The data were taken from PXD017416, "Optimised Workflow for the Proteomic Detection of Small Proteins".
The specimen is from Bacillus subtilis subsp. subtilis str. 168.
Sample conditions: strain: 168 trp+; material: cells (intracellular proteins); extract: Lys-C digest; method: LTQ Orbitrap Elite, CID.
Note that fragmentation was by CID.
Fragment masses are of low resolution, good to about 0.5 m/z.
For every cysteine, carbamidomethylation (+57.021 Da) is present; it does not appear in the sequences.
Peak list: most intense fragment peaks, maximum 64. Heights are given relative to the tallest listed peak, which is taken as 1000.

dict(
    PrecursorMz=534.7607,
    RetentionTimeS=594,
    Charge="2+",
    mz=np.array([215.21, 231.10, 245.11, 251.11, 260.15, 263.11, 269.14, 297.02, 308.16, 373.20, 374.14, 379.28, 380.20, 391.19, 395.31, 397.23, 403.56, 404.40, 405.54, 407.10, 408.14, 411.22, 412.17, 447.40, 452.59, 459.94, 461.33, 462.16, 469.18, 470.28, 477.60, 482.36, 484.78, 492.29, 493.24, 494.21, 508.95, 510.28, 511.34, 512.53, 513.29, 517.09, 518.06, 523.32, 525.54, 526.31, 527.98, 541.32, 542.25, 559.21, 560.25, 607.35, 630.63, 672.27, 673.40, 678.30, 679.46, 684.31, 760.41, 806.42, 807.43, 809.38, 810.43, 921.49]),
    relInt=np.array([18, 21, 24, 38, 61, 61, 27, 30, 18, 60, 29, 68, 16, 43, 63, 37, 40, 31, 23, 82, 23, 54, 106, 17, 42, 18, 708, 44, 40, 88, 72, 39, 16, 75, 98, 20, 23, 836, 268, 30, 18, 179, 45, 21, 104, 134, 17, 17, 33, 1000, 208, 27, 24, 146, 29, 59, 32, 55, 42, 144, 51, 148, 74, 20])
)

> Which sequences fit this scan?
MKHLPAQDE (prob. 99%)

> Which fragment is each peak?
mz,ion
263.11,y2+
391.19,y3+
559.21,y5+
672.27,y6+
809.38,y7+
260.15,b2+
397.23,b3+
510.28,b4+
607.35,b5+
678.30,b6+
806.42,b7+
921.49,b8+
461.33,b8++
245.11,y2-H2O+
373.20,y3-H2O+
542.25,y5-NH3+
379.28,b3-H2O+
492.29,b4-H2O+
493.24,b4-NH3+
525.54,p-H2O++
494.21,b4-NH3+ 13C
511.34,b4+ 13C
560.25,y5+ 13C
673.40,y6+ 13C
679.46,b6+ 13C
807.43,b7+ 13C
810.43,y7+ 13C

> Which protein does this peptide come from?
Serine hydroxymethyltransferase (glyA, P39148), residues 1 to 9.

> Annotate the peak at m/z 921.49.
Peak at m/z 921.49, assigned b8+: the first 8 residues (MKHLPAQD), charge 1+.